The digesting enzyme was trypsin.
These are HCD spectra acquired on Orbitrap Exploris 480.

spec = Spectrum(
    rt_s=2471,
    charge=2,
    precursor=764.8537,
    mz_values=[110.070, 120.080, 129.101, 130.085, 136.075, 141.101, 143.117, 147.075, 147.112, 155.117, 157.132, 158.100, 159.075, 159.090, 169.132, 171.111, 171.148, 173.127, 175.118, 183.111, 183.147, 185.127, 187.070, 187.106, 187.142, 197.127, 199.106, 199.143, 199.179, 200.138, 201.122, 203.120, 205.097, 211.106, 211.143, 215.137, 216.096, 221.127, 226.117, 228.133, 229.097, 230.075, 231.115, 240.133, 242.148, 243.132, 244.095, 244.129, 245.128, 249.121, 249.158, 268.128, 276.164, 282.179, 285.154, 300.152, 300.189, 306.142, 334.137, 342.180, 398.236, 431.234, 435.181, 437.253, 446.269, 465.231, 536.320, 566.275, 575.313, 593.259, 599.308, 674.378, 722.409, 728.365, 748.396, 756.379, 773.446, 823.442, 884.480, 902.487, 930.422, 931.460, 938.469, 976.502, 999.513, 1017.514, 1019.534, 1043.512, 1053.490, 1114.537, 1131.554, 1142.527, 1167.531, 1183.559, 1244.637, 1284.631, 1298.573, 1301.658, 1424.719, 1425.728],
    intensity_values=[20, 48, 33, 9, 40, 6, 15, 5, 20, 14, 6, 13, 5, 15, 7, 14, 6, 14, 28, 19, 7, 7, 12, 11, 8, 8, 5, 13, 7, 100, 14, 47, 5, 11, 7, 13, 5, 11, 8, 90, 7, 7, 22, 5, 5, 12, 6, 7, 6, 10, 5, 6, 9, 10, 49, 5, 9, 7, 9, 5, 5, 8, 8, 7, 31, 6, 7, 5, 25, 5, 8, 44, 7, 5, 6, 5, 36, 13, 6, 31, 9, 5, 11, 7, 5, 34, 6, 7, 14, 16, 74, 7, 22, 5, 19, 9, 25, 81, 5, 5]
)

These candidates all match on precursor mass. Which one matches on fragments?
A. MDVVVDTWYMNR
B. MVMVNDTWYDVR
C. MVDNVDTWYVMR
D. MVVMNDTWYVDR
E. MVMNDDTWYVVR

MVMNDDTWYVVR, choice E.

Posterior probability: 99%
Identified fragments:
136.075,imm. Y
159.090,imm. W
175.118,y1+
203.120,a2+
231.115,b2+
536.320,y4+
722.409,y5+
823.442,y6+
938.469,y7+
1053.490,y8+
1167.531,y9+
1298.573,y10+
Likely interfering peptide: VSGELLSDYYNIR (2+, m/z 764.89): b2+ 187.106, b3+ 244.129, y5+ 728.365, y7+ 930.422, y8+ 1043.512